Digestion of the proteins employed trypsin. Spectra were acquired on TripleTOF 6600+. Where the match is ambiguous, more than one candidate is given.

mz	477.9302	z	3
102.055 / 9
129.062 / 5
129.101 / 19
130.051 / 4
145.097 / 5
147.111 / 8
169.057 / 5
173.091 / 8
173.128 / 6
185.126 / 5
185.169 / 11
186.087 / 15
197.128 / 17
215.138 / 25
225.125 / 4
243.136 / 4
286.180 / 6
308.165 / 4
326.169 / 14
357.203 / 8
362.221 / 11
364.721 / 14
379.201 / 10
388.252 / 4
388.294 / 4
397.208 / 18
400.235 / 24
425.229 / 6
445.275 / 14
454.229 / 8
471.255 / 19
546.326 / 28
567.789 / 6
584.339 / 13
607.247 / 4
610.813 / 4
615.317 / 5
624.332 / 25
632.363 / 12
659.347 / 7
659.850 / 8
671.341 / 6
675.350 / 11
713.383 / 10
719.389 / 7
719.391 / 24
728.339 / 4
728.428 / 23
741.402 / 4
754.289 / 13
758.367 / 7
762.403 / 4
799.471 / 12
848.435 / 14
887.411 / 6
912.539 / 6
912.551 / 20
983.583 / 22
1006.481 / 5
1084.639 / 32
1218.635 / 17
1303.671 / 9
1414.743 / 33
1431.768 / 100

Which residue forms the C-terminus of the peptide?
The residue is lysine (K).

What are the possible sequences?
KVNELESDELKK
Chance of being right: 90%

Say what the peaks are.
p = 1431.77 | y(6) = 719.39 | y(1)-18 = 129.10 | b(4) = 471.26 | y(7) = 848.44 | b(5) = 584.34 | y(5) = 632.36 | b(6) = 713.38 | Imm-E = 102.06 | y(11) = 1303.67 | y(1) = 147.11 | b(4)-17 = 454.23 | y(3) = 388.29
Probably mixed in: GQLKDESETGLGAK, 3+, precursor 478.25. Ions: b(2) = 186.09 | y(4) = 388.25 | y(5) = 445.28 | y(6) = 546.33 | b(7) = 758.37 | y(8) = 762.40 | b(8) = 887.41